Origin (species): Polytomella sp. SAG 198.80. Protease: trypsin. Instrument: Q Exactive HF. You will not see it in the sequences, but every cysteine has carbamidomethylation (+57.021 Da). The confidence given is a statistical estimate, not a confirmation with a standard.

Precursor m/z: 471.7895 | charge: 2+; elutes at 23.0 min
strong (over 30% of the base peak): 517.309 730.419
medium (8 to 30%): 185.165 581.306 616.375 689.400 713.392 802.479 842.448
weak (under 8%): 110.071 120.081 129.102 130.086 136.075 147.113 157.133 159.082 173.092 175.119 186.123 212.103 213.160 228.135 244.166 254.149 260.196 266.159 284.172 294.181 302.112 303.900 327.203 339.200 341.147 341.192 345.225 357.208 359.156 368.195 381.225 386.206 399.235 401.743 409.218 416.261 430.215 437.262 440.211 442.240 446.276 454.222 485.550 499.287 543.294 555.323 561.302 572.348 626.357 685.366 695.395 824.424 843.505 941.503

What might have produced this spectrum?
VLNVTALGR
Reliability: 0.99

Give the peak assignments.
730.419 → y7
517.309 → y5
616.375 → y6
713.392 → y7-NH3
185.165 → a2
416.261 → y4
843.505 → y8
327.203 → b3
213.160 → b2
175.119 → y1
228.135 → int. LN
399.235 → y4-NH3
345.225 → y3
173.092 → int. TA
386.206 → int. NVTA
Probable second peptide in the scan: IGTAEVESALTGHK/3 at m/z 471.58, with y1 147.113, y2 284.172, y3 341.192, y4 442.240, y5 555.323, y6 626.357, y9 941.503